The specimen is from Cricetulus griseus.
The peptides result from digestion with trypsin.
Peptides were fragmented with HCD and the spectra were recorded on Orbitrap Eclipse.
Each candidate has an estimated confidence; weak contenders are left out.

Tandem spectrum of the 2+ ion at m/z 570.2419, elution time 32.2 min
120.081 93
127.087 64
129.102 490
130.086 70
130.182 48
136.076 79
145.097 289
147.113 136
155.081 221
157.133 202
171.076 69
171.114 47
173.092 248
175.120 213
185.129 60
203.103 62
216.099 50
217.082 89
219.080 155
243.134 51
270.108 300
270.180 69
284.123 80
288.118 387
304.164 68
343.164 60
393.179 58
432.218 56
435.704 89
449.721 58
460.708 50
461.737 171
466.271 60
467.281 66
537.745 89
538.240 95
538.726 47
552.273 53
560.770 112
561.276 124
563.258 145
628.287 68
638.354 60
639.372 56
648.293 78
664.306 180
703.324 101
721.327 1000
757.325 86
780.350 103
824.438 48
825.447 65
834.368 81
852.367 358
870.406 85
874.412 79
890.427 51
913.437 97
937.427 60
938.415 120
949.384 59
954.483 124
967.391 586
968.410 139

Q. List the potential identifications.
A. ATDMGTMQER - secure

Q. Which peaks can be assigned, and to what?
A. 145.10 -> a2+, 155.08 -> b2-H2O+, 173.09 -> b2+, 175.12 -> y1+, 217.08 -> int TD, 270.11 -> b3-H2O+, 288.12 -> b3+, 432.22 -> y3+, 563.26 -> y4+, 664.31 -> y5+, 721.33 -> y6+, 852.37 -> y7+, 949.38 -> y8-H2O+, 967.39 -> y8+

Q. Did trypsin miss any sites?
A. No.

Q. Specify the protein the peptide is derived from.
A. ATP synthase subunit beta (I79_013474, G3HRN0), residues 341 to 350; the same sequence is also encoded elsewhere (other genes: 1).

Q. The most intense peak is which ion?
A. Identity of m/z 721.327: y6+ - the last 6 residues (GTMQER), charge 1+.